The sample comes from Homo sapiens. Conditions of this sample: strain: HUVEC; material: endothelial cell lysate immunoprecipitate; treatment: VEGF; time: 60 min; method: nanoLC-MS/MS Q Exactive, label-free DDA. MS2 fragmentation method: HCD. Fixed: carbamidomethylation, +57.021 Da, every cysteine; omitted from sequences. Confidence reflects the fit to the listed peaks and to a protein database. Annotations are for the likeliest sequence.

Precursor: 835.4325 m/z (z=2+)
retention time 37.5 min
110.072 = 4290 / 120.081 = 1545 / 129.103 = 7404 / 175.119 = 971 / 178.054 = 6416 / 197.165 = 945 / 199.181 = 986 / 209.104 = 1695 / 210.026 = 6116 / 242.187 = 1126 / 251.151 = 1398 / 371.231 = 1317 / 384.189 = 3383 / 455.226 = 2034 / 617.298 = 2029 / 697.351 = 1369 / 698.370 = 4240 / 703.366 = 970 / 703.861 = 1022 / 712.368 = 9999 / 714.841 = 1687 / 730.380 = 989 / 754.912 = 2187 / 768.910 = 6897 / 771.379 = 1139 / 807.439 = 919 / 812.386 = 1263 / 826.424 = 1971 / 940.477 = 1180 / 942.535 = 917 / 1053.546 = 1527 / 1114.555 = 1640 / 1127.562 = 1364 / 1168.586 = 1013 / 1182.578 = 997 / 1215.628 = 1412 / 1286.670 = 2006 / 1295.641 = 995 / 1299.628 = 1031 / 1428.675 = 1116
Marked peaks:
- y3 +HID, 384.189
- y4 +A, 455.226
- y6 +LE, 697.351
- y7 +D, 812.386
- y8 +K, 940.477
- y10 +DL, 1168.586
- y11 +M, 1299.628
- y12 +E, 1428.675
- y12 2+, 714.841
- y13 2+ +L, 771.379
- b2 +KL, 242.187
- b3 +E, 371.231
- b5 +MD, 617.298
- b6 +L, 730.380
- b10, 1215.628
- b11 +A, 1286.670
- b12 2+ +H, 712.368
- b13 2+ +I, 768.910
- b12-H2O 2+, 703.366
- b12-NH3 2+, 703.861
- precursor-H2O 2+, 826.424
- internal AH, 209.104
- internal HI, 251.151
- immonium H, 110.072
Potential peptides: {"KLEMDLKDLEAHID": "confident"}
Modified residues: none | Formula: C72H120N18O25S | Theoretical neutral mass: 1668.8393 Da | Share of listed intensity explained: 57% | From protein: Myosin-9 (MYH9, P35579) | Protein's organism: Homo sapiens | Neutral mass: 1668.850 Da